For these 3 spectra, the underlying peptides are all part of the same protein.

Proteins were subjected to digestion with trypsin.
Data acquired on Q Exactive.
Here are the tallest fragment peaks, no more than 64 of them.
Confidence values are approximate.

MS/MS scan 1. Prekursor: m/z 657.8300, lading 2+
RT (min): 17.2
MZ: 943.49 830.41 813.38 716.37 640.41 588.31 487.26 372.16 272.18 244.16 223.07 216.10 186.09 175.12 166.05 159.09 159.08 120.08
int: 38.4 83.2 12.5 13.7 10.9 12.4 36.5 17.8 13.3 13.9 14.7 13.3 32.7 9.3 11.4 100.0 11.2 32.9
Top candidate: ANWINQTPTNR
Est. probability: 99%
Matched peaks: 159.09 is imm. W | 175.12 is y1 | 186.09 is b2 | 216.10 is int TN | 372.16 is b3 | 487.26 is y4 | 588.31 is y5 | 716.37 is y6 | 813.38 is y7-NH3 | 830.41 is y7 | 943.49 is y8

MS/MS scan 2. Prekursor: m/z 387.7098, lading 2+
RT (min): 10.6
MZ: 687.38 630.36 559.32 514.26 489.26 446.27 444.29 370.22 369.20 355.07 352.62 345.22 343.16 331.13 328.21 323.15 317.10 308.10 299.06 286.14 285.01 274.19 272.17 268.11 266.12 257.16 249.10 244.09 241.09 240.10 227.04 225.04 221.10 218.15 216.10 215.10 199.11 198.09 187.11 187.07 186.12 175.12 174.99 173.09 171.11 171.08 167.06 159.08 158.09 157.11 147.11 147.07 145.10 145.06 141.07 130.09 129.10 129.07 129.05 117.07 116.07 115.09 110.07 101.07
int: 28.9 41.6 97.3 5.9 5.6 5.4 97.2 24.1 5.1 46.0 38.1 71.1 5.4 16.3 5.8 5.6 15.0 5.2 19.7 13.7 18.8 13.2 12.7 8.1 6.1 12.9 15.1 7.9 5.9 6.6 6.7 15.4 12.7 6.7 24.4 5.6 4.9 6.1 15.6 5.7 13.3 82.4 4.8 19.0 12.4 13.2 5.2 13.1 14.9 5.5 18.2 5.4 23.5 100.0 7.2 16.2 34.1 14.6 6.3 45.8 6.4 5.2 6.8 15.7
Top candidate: SGADVAVR
Est. probability: 99%
Matched peaks: 101.07 is int GA-CO | 117.07 is a2 | 129.07 is int GA | 145.06 is b2 | 157.11 is y1-H2O | 158.09 is y1-NH3 | 159.08 is int AD-CO | 171.11 is int VA | 175.12 is y1 | 187.07 is int AD | 187.11 is int DV-CO | 198.09 is b3-H2O | 215.10 is int DV | 216.10 is b3 | 244.09 is int GAD | 257.16 is y2-NH3 | 274.19 is y2 | 286.14 is int ADV | 331.13 is b4 | 345.22 is y3 | 444.29 is y4 | 559.32 is y5 | 630.36 is y6 | 687.38 is y7

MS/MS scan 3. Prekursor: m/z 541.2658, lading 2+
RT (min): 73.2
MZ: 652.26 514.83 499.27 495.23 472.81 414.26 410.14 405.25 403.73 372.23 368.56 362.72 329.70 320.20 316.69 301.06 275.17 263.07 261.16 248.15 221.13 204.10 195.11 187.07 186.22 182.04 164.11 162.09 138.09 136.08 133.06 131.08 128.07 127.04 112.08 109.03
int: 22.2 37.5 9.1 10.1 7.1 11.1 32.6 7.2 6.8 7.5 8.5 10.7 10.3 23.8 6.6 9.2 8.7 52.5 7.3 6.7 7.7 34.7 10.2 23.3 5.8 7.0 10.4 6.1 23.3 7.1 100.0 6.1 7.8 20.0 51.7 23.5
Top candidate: DM[+15.9949]FIELLAN
Est. probability: 99%
Matched peaks: 133.06 is y1 | 187.07 is y2-NH3 | 204.10 is y2 | 261.16 is int FI | 263.07 is b2 | 410.14 is b3 | 652.26 is b5

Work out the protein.
Glutaminase GtaA (AFUA_3G07030, Q4WWT9, Aspergillus fumigatus).

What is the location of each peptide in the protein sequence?
SGADVAVR (223-230), DMFIELLAN (637-645), ANWINQTPTNR (644-654).

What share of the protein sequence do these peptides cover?
26 of 691 residues (4%).